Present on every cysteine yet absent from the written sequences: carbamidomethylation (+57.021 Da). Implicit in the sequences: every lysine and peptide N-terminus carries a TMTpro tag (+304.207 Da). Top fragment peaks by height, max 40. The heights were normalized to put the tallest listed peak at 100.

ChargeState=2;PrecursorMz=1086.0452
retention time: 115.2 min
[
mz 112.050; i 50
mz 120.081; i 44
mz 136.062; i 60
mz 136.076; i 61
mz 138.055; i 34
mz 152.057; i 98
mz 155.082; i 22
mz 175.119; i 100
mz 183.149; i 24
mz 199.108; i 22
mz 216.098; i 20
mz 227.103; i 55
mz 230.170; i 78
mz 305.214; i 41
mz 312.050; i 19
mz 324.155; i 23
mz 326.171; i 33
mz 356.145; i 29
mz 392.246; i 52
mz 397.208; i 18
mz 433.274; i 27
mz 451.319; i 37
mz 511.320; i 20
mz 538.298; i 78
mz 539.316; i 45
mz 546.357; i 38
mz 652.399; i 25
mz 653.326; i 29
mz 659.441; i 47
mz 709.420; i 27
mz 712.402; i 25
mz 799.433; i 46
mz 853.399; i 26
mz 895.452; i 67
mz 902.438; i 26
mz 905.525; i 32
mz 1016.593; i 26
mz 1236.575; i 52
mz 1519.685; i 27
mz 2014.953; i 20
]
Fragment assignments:
y1 +R 175.119
y4 +LYS 538.298
y5 +D 653.326
y7 +LE 895.452
y10 +PED 1236.575
y13 +GPE 1519.685
b1 +S 392.246
b2 +F 539.316
b3 +L 652.399
b4 +G 709.420
a2 511.320
int(PEP) 324.155
int(EPE) 356.145
int(LGPE) 397.208
imm F 120.081
imm Y 136.076
whole tag 305.214
Interpretation: SFLGPEPEDLEDLYSR (firm, 99%)
Mods: only the fixed ones | Elemental formula: C91[13C]7H148N20[15N]2O33 | Precursor error: +0.2 ppm | Intensity explained: 46% | Backbone bonds with an ion: 9 of 15 | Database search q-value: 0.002 | Stretches of unproven order: P5-E6, P7-D9, L10-E11, L13-S15

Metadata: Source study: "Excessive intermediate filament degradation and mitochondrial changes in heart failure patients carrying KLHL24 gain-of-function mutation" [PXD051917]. The sample material stems from Homo sapiens. The digest was prepared with trypsin. Instrument: Orbitrap Exploris 480 (fragmentation by HCD).